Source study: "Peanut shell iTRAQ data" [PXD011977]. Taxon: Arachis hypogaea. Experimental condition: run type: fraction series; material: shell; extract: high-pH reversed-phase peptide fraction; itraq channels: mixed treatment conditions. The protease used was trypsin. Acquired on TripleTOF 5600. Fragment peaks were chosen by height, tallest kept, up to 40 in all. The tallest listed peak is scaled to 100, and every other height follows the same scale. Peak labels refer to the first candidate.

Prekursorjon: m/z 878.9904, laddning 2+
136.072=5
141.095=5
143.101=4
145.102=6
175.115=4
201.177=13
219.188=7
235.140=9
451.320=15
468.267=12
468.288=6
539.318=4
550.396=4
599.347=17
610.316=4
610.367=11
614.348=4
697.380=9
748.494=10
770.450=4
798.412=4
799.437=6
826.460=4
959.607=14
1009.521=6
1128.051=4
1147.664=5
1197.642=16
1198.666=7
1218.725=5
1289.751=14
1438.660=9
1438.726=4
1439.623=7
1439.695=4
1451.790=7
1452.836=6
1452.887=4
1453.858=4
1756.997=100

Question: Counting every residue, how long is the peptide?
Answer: Length: 11 residues.

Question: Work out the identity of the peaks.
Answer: y1 = 451.320, b1 = 468.267, b2 = 539.318, y2 = 550.396, b4 = 697.380, y4 = 748.494, b7 = 1009.521, y8 = 1147.664, y10 = 1289.751

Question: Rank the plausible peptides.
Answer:
#1 (itraq8)-YAASTPNPTVK(itraq8), probability 0.99

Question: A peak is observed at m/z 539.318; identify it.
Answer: The peak at m/z 539.318 is b2: the first 2 residues (YA), charge 1+.

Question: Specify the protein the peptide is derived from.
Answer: Subtilisin-like protease SBT1.7 (Ahy_A08g038924, A0A445BUN6), residues 462 to 472; number of other genes with the same peptide: 1.

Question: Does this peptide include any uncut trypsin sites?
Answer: Zero missed sites.